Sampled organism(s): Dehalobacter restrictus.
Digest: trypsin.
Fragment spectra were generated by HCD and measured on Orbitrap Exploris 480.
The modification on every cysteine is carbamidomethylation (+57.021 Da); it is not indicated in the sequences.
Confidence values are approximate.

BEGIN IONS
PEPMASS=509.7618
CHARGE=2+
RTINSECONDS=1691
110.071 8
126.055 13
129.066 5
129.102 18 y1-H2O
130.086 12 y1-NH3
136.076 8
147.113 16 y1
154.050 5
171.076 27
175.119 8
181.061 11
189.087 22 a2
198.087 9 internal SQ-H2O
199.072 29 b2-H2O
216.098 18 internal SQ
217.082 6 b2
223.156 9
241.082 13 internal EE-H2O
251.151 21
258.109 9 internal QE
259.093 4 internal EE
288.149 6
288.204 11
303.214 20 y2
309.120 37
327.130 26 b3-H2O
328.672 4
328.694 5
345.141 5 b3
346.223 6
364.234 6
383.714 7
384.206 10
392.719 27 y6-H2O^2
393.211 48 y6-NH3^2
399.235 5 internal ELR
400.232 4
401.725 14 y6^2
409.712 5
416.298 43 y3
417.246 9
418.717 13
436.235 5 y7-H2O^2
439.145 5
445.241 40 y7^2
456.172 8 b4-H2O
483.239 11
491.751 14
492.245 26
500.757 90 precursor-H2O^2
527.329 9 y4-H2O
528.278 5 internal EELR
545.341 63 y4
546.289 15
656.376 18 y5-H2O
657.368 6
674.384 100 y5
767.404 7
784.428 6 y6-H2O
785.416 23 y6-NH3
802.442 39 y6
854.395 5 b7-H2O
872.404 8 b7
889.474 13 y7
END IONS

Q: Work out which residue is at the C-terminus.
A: It is lysine (K).

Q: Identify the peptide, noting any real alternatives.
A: ESQEELRK, probability 99%